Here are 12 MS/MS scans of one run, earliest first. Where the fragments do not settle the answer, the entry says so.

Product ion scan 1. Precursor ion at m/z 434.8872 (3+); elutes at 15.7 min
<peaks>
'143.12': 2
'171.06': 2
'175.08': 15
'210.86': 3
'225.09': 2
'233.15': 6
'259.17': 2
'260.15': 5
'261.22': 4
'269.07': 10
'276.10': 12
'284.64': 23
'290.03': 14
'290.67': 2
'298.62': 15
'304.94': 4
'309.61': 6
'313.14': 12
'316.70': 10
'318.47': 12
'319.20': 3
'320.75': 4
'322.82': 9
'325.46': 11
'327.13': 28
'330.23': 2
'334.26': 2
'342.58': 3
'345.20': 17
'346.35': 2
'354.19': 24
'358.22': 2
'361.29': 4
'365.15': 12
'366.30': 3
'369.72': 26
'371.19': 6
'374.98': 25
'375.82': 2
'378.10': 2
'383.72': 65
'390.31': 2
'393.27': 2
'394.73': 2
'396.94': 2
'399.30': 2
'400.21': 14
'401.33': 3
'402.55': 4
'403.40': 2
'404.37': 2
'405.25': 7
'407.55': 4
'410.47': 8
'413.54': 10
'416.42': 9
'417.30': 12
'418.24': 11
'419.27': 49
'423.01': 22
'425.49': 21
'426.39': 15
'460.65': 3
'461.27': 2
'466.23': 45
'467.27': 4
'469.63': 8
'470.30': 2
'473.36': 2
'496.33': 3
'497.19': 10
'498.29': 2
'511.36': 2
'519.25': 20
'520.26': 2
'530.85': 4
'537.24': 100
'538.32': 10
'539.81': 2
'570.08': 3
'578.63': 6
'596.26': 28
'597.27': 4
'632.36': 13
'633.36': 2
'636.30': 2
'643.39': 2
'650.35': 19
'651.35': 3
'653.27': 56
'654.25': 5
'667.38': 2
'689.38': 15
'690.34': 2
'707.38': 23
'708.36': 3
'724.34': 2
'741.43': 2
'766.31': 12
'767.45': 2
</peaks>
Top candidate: SHASNVGIATAM[+15.9949]K
Confidence: very high
PTMs: oxidation on M12
Order taken from the database: S1-N5, A11-K13
Peak labels: y(2)-H2O = 276.10, b(6)^2 = 298.62, b(7)^2 = 327.13, y(7)^2 = 354.19, y(3) = 365.15, y(3) isotope = 366.30, b(8)^2 = 383.72, b(9)^2 = 419.27, y(4) = 466.23, y(4) isotope = 467.27, b(10)^2 = 469.63, b(5) = 497.19, b(5) isotope = 498.29, y(5)-H2O = 519.25, y(5) = 537.24, y(5) isotope = 538.32, b(6) = 596.26, b(6) isotope = 597.27, y(6)-H2O = 632.36, y(6)-H2O isotope = 633.36, y(6) = 650.35, y(6) isotope = 651.35, b(7) = 653.27, b(7) isotope = 654.25, y(7)-H2O = 689.38, y(7) = 707.38, y(7) isotope = 708.36, b(8) = 766.31, b(8) isotope = 767.45

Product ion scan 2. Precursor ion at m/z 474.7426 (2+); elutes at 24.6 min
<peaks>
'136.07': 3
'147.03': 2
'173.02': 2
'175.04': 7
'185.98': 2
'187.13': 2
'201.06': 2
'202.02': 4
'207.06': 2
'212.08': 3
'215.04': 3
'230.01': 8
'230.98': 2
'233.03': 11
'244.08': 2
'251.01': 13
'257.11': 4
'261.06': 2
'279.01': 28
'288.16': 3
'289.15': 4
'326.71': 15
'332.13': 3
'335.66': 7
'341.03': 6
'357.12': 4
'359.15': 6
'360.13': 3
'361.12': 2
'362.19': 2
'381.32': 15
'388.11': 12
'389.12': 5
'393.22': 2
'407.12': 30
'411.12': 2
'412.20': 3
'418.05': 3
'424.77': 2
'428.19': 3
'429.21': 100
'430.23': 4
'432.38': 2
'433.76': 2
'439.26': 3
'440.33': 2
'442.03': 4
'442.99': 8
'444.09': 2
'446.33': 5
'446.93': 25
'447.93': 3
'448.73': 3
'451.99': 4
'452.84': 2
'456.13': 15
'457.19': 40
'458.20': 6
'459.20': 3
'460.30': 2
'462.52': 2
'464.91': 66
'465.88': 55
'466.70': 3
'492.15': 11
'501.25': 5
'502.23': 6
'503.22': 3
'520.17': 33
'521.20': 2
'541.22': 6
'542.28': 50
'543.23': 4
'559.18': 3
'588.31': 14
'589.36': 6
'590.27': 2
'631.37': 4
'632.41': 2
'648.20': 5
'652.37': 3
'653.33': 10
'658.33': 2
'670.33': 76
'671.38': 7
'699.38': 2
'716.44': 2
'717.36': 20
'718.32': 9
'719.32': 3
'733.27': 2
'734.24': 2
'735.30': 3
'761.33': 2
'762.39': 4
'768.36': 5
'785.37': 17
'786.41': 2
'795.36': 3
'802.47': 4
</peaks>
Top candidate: YDQLPNAK
Confidence: high
PTMs: none
Order taken from the database: N6-A7
Peak labels: y(1) = 147.03, y(2)-NH3 = 201.06, a(2) = 251.01, b(2) = 279.01, y(3) = 332.13, b(3) = 407.12, y(4)-NH3 = 412.20, y(4) = 429.21, y(4) isotope = 430.23, a(4) = 492.15, b(4)-H2O = 502.23, b(4) = 520.17, b(4) isotope = 521.20, y(5) = 542.28, y(5) isotope = 543.23, y(6)-NH3 = 653.33, y(6) = 670.33, y(6) isotope = 671.38, y(7)-NH3 = 768.36, y(7) = 785.37, y(7) isotope = 786.41

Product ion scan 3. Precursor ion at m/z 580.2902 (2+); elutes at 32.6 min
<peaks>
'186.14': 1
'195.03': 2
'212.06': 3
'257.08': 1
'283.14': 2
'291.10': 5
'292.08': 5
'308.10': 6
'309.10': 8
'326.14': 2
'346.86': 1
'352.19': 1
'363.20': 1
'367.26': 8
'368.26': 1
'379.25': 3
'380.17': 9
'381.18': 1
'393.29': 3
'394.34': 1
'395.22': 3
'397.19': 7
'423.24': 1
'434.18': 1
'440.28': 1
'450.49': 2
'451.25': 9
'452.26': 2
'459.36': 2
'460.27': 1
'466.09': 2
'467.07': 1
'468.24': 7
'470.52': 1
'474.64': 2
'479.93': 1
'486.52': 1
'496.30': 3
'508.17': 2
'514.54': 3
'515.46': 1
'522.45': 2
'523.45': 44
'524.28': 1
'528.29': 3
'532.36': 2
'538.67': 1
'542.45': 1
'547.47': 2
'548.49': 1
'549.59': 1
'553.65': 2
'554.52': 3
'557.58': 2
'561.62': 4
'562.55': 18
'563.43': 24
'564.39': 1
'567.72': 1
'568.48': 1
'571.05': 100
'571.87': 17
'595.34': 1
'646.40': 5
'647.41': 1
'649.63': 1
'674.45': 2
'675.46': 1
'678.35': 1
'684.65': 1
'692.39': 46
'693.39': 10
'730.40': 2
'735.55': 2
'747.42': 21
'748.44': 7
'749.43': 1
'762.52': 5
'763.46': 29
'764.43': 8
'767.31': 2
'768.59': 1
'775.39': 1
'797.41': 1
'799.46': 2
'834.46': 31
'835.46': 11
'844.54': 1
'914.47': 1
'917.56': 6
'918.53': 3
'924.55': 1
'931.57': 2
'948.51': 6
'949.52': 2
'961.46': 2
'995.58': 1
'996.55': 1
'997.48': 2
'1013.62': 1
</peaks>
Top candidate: NPNAAPSDFVK
Confidence: very high
PTMs: none
Order taken from the database: P6-D8, F9-K11
Peak labels: b(2) = 212.06, b(3)-H2O = 308.10, b(3)-NH3 = 309.10, b(4)-H2O = 379.25, b(4)-NH3 = 380.17, b(4)-NH3 isotope = 381.18, y(3) = 393.29, b(4) = 397.19, b(5)-NH3 = 451.25, b(5)-NH3 isotope = 452.26, b(5) = 468.24, y(10)^2 = 523.45, prec-H2O^2 = 571.05, y(6) = 692.39, y(6) isotope = 693.39, y(7) = 763.46, y(7) isotope = 764.43, y(8) = 834.46, y(8) isotope = 835.46, y(9)-NH3 = 931.57, y(9) = 948.51, y(9) isotope = 949.52

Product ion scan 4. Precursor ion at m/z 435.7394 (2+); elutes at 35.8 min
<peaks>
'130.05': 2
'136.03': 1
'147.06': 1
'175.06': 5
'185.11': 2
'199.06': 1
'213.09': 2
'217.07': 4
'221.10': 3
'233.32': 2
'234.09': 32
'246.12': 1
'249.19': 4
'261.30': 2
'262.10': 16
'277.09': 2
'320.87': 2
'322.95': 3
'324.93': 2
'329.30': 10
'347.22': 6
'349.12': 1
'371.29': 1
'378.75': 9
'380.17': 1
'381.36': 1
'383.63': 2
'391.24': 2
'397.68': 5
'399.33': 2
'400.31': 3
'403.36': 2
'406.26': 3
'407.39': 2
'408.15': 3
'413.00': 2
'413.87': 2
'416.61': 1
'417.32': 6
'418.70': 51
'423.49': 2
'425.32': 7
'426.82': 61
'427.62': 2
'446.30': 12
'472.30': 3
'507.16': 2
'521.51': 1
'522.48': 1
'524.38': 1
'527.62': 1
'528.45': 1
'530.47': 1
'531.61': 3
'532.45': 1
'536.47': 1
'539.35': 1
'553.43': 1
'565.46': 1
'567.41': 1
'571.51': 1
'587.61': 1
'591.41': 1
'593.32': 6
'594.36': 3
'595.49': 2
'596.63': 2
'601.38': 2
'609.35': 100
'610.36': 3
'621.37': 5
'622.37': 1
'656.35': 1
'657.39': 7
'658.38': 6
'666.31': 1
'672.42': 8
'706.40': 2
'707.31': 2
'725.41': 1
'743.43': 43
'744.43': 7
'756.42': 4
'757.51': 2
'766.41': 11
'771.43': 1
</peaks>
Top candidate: NFYVTVK
Confidence: high
PTMs: none
Order taken from the database: T5-K7
Peak labels: a(2) = 234.09, b(2) = 262.10, y(3)-H2O = 329.30, y(3) = 347.22, y(6)^2 = 378.75, b(3)-NH3 = 408.15, b(3) = 425.32, prec-H2O^2 = 426.82, y(4) = 446.30, y(5) = 609.35, y(5) isotope = 610.36, b(6)-H2O = 706.40, y(6) = 756.42, y(6) isotope = 757.51

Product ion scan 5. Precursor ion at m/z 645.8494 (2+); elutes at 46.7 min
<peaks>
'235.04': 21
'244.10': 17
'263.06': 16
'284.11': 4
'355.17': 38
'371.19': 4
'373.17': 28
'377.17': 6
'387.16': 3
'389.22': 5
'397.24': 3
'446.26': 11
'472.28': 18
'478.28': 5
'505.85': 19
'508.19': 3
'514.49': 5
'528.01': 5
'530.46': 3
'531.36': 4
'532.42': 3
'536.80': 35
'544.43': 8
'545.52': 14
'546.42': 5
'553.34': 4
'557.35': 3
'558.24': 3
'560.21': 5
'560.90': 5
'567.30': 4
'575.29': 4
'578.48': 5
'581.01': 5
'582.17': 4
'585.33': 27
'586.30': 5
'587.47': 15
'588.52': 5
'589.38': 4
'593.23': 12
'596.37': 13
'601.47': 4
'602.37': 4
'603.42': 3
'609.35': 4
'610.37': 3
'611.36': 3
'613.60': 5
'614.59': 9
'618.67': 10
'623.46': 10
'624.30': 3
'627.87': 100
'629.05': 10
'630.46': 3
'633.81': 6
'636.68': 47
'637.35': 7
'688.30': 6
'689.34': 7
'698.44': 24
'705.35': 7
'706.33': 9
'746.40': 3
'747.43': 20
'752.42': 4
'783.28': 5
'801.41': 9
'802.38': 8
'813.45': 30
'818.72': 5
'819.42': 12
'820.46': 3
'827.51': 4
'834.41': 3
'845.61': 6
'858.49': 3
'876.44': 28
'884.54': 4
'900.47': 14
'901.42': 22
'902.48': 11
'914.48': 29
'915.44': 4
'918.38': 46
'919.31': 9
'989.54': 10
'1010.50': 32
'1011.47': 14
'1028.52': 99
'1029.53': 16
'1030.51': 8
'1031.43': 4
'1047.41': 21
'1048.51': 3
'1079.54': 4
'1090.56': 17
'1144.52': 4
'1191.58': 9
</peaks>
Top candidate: VYNTDILVEPK
Confidence: very high
PTMs: none
Order taken from the database: none
Peak labels: a(2) = 235.04, y(2) = 244.10, b(2) = 263.06, y(3)-H2O = 355.17, y(3) = 373.17, b(3) = 377.17, y(4) = 472.28, b(4) = 478.28, y(9)-H2O^2 = 505.85, y(5)-H2O = 567.30, b(5)-H2O = 575.29, y(5) = 585.33, y(5) isotope = 586.30, y(10)-H2O^2 = 587.47, b(5) = 593.23, y(10)^2 = 596.37, prec-H2O^2 = 636.68, b(6)-H2O = 688.30, b(6)-NH3 = 689.34, y(6) = 698.44, b(6) = 706.33, b(7)-H2O = 801.41, y(7) = 813.45, b(7) = 819.42, b(7) isotope = 820.46, b(8)-H2O = 900.47, b(8)-NH3 = 901.42, b(8)-NH3 isotope = 902.48, y(8) = 914.48, y(8) isotope = 915.44, b(8) = 918.38, b(8) isotope = 919.31, y(9) = 1028.52, b(9) = 1047.41, b(9) isotope = 1048.51, b(10) = 1144.52, y(10) = 1191.58

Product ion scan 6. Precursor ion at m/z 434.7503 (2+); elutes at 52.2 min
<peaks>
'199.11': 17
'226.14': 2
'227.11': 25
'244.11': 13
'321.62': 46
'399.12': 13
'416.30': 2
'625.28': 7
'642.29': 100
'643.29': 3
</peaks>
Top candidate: ILPWDPK
Confidence: high
PTMs: none
Order taken from the database: P3-D5, P6-K7
Peak labels: a(2) = 199.11, y(2)-H2O = 226.14, b(2) = 227.11, y(2) = 244.11, y(5)^2 = 321.62, y(5) = 642.29, y(5) isotope = 643.29

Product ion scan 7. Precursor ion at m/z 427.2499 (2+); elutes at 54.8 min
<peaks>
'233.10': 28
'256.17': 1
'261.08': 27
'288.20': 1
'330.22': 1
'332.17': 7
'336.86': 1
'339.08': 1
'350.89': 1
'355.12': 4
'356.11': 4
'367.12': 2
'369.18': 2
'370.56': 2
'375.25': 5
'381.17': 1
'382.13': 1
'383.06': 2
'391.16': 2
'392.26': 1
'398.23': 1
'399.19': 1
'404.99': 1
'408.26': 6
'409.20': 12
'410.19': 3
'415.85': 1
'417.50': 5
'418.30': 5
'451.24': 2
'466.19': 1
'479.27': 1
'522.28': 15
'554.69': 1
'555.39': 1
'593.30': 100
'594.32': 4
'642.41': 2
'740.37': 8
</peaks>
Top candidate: IFAFSIR
Confidence: high
PTMs: none
Order taken from the database: S5-R7
Peak labels: a(2) = 233.10, b(2) = 261.08, b(3) = 332.17, y(3) = 375.25, prec-H2O^2 = 418.30, y(4) = 522.28, y(5) = 593.30, y(5) isotope = 594.32, y(6) = 740.37

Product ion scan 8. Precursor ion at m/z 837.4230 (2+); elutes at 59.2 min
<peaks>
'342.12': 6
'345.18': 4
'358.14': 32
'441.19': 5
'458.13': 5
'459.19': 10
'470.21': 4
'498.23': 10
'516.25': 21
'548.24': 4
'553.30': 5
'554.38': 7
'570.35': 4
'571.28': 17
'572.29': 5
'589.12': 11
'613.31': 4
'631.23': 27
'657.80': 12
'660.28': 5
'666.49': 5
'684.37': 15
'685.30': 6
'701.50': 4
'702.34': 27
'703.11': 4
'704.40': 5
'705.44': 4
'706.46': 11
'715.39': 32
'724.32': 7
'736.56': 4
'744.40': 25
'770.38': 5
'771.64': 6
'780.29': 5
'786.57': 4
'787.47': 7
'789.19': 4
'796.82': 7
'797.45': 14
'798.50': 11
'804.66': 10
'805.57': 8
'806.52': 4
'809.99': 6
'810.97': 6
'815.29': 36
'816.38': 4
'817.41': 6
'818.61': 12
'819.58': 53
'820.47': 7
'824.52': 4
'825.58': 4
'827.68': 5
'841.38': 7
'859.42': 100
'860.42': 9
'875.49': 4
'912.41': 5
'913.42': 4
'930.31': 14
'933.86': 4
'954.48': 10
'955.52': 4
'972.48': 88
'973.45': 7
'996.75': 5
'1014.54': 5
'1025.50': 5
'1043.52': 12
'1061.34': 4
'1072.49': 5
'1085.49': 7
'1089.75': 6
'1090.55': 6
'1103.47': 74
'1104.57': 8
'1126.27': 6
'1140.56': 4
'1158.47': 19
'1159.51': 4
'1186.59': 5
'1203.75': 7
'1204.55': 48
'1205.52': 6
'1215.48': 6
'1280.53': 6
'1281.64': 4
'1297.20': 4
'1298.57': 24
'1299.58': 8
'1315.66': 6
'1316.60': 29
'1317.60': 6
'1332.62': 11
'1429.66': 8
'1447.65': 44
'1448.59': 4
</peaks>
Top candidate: LIDQTMIDLDGTPNK
Confidence: very high
PTMs: none
Order taken from the database: P13-K15
Peak labels: b(3) = 342.12, y(3) = 358.14, y(4)-H2O = 441.19, y(4) = 459.19, b(4) = 470.21, y(5)-H2O = 498.23, y(5) = 516.25, b(5)-H2O = 553.30, b(5)-NH3 = 554.38, b(5) = 571.28, b(5) isotope = 572.29, y(6)-H2O = 613.31, y(6) = 631.23, y(12)-H2O^2 = 657.80, b(6)-H2O = 684.37, b(6) = 702.34, y(13)-H2O^2 = 715.39, y(13)^2 = 724.32, y(7) = 744.40, b(7)-H2O = 797.45, b(7) = 815.29, b(7) isotope = 816.38, y(8)-H2O = 841.38, y(8) = 859.42, y(8) isotope = 860.42, b(8)-H2O = 912.41, b(8) = 930.31, y(9)-H2O = 954.48, y(9) = 972.48, y(9) isotope = 973.45, b(9)-H2O = 1025.50, b(9) = 1043.52, y(10)-H2O = 1085.49, y(10) = 1103.47, y(10) isotope = 1104.57, b(10)-H2O = 1140.56, b(10) = 1158.47, b(10) isotope = 1159.51, y(11)-H2O = 1186.59, y(11) = 1204.55, y(11) isotope = 1205.52, b(11) = 1215.48, b(12)-H2O = 1298.57, y(12)-NH3 = 1315.66, b(12) = 1316.60, b(12) isotope = 1317.60, y(12) = 1332.62, y(13)-H2O = 1429.66, y(13) = 1447.65, y(13) isotope = 1448.59

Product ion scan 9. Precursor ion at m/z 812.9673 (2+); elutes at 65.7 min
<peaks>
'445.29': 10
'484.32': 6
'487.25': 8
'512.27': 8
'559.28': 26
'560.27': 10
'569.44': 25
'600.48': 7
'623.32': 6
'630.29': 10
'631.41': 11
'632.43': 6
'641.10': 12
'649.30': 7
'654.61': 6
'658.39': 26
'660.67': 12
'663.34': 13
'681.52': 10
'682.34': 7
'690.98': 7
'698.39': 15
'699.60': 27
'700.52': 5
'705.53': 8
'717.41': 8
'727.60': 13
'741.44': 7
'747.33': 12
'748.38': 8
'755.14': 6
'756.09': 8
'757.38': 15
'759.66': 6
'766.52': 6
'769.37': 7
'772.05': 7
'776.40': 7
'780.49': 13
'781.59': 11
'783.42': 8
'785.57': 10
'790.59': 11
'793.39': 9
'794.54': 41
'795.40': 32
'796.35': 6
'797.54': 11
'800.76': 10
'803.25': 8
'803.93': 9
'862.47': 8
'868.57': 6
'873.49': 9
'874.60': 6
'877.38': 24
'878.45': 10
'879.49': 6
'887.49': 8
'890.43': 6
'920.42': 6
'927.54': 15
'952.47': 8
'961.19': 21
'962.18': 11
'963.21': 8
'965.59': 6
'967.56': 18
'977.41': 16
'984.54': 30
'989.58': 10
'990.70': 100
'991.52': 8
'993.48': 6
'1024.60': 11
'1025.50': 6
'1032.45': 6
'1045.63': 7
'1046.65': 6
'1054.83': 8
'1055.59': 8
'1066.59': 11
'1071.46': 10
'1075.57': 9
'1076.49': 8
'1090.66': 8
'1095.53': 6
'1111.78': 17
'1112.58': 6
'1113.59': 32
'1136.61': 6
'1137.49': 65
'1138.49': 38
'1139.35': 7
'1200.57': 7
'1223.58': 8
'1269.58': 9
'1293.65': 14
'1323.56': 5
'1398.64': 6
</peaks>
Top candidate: ILEGVEGIGVVNLGQK
Confidence: very high
PTMs: none
Order taken from the database: G4-V5, I8-G9, G14-K16
Peak labels: y(4) = 445.29, a(5) = 484.32, b(5) = 512.27, y(5) = 559.28, y(5) isotope = 560.27, b(6)-H2O = 623.32, y(6) = 658.39, b(7) = 698.39, y(7) = 757.38, a(8) = 783.42, b(8)-H2O = 793.39, prec-H2O^2 = 803.93, b(9) = 868.57, y(9) = 927.54, b(10) = 967.56, y(10) = 984.54, b(11) = 1066.59, y(11)-H2O = 1095.53, y(11) = 1113.59, y(13) = 1269.58, b(13) = 1293.65, y(14) = 1398.64

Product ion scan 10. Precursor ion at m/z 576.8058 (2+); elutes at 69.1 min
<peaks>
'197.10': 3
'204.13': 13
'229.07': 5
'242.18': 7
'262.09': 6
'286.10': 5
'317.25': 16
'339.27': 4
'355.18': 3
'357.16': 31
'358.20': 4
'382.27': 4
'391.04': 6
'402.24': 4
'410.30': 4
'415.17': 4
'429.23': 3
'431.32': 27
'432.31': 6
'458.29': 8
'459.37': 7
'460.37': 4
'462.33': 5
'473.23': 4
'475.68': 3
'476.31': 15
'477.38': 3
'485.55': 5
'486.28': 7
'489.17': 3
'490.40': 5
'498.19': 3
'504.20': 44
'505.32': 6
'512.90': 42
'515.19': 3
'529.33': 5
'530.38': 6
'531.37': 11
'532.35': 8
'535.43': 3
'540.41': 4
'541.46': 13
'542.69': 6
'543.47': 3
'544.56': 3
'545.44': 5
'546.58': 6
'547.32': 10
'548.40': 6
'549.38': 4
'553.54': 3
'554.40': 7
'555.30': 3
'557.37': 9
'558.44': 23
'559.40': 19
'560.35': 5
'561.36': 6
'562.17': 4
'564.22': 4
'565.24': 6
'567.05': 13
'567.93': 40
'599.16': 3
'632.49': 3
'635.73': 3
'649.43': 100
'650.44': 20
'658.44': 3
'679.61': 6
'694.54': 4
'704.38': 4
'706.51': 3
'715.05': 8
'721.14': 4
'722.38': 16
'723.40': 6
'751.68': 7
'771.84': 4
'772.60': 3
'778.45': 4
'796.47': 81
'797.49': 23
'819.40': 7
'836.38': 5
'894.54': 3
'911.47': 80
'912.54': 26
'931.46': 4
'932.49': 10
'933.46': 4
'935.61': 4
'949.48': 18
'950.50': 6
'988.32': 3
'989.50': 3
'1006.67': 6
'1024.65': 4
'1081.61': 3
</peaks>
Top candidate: unassigned

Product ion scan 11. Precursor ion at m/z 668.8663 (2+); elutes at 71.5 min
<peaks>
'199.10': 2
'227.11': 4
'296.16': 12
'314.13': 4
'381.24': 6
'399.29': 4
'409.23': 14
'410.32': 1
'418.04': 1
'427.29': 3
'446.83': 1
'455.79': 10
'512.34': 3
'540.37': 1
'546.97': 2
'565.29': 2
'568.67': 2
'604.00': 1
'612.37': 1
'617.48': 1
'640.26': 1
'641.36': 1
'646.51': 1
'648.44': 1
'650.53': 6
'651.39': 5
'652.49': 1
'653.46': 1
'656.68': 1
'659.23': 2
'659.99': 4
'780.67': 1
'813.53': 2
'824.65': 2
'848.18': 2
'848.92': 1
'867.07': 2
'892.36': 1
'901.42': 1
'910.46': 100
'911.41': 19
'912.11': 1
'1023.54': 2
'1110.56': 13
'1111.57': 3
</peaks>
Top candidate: unknown

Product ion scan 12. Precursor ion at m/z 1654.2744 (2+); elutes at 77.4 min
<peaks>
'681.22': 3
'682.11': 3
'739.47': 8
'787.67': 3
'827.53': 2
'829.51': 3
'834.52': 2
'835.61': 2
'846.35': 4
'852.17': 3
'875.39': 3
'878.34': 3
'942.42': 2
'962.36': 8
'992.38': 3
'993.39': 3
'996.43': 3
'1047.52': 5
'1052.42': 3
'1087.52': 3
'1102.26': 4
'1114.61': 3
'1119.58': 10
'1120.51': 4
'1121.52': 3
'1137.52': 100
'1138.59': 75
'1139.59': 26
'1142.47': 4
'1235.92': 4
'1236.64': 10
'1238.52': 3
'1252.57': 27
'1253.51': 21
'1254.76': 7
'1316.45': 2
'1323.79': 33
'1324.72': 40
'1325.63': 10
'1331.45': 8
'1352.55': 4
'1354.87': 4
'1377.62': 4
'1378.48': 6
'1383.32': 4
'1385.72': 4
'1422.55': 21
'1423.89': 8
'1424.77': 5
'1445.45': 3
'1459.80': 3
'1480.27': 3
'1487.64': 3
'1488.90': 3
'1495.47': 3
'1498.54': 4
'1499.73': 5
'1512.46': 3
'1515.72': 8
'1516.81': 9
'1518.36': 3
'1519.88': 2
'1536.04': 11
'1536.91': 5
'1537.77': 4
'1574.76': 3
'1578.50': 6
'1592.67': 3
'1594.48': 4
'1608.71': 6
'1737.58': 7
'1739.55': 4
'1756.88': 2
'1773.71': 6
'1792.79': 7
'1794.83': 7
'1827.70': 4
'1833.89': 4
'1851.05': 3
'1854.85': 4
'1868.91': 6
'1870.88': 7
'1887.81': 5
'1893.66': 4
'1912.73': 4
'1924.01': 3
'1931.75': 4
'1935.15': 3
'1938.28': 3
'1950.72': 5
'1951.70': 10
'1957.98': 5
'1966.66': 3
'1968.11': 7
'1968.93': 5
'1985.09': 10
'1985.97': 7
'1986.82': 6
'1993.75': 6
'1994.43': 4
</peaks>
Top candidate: FLLYTNENQDNYQELVADPSTITDSNFR
Confidence: high
PTMs: none
Order taken from the database: F1-D10, Q13-E14, P19-I22, T23-R28
Peak labels: y(6) = 739.47, y(7)-H2O = 834.52, y(10)-H2O = 1119.58, y(10) = 1137.52, y(10) isotope = 1138.59, b(10) = 1238.52, y(11) = 1252.57, y(11) isotope = 1253.51, y(12) = 1323.79, a(11) = 1324.72, b(11) = 1352.55, y(13) = 1422.55, a(12) = 1487.64, b(12)-NH3 = 1498.54, b(12) = 1515.72, b(12) isotope = 1516.81, y(14) = 1536.04, y(14) isotope = 1536.91, y(16) = 1792.79, b(15)-NH3 = 1868.91, b(16) = 1985.09, b(16) isotope = 1985.97

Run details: Peptides were produced with trypsin as the protease. Spectra were recorded on LTQ Orbitrap Velos using CID fragmentation. Fragment tolerance: 0.5 m/z.